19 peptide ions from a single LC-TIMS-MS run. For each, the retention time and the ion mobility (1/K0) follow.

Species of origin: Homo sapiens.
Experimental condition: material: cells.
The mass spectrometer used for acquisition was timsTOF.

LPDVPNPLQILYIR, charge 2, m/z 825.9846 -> 1/K0 1.080, RT 88.5 min
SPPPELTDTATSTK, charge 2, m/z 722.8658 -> 1/K0 1.044, RT 21.1 min
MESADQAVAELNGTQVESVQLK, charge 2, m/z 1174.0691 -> 1/K0 1.272, RT 54.2 min
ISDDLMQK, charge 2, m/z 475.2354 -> 1/K0 0.815, RT 21.1 min
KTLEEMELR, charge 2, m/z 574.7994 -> 1/K0 0.927, RT 23.2 min
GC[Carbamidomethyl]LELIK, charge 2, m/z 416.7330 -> 1/K0 0.795, RT 33.9 min
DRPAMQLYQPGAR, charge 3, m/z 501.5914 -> 1/K0 0.801, RT 28.4 min
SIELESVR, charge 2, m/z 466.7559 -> 1/K0 0.827, RT 27.9 min
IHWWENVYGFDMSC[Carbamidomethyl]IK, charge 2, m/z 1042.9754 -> 1/K0 1.221, RT 75.3 min
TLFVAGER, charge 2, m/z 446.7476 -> 1/K0 0.822, RT 41.1 min
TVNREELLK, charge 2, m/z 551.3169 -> 1/K0 0.907, RT 14.2 min
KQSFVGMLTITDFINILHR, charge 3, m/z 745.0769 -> 1/K0 1.015, RT 86.3 min
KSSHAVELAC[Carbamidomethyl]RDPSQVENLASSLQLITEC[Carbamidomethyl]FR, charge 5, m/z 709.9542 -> 1/K0 0.873, RT 77.9 min
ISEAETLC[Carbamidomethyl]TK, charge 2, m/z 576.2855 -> 1/K0 0.903, RT 16.7 min
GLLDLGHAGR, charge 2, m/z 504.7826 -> 1/K0 0.867, RT 34.9 min
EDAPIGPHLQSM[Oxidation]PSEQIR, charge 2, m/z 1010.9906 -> 1/K0 1.146, RT 31.7 min
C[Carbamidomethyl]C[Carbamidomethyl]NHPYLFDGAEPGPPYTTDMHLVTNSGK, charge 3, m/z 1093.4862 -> 1/K0 1.121, RT 56.2 min
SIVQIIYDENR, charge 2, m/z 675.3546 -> 1/K0 0.962, RT 55.6 min
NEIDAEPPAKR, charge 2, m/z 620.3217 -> 1/K0 0.920, RT 9.3 min